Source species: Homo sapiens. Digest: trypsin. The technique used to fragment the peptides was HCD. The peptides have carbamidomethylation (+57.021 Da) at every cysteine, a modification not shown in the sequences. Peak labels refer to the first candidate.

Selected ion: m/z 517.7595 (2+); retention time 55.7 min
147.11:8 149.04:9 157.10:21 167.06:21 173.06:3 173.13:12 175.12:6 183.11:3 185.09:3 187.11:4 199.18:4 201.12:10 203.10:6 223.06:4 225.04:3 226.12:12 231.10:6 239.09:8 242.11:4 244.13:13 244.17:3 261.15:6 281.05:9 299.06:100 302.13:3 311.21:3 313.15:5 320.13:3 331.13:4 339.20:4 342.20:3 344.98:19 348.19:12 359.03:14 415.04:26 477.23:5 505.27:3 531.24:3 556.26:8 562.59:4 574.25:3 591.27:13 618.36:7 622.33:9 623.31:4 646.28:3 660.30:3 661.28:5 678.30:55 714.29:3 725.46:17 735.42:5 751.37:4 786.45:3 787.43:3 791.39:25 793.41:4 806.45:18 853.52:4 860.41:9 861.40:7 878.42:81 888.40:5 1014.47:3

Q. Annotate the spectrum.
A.
  147.11 y(1)
  157.10 b(1)
  173.13 int. SL-CO
  183.11 int. SL-H2O
  201.12 int. SL
  226.12 b(2)-H2O
  244.13 b(2)
  261.15 y(2)
  331.13 int. SNE
  339.20 b(3)-H2O
  348.19 y(3)
  477.23 y(4)
  574.25 y(5)-NH3
  591.27 y(5)
  660.30 y(6)-H2O
  661.28 y(6)-NH3
  678.30 y(6)
  791.39 y(7)
  860.41 y(8)-H2O
  861.40 y(8)-NH3
  878.42 y(8)
  888.40 b(8)

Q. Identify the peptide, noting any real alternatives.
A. [+43.0058]-ISLSNESNK (confidence 0.99)

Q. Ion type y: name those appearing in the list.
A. y1, y2, y3, y4, y5, y6, y7 and y8.

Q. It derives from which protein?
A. Glycogen phosphorylase, liver form (PYGL, P06737), residues 835 to 843.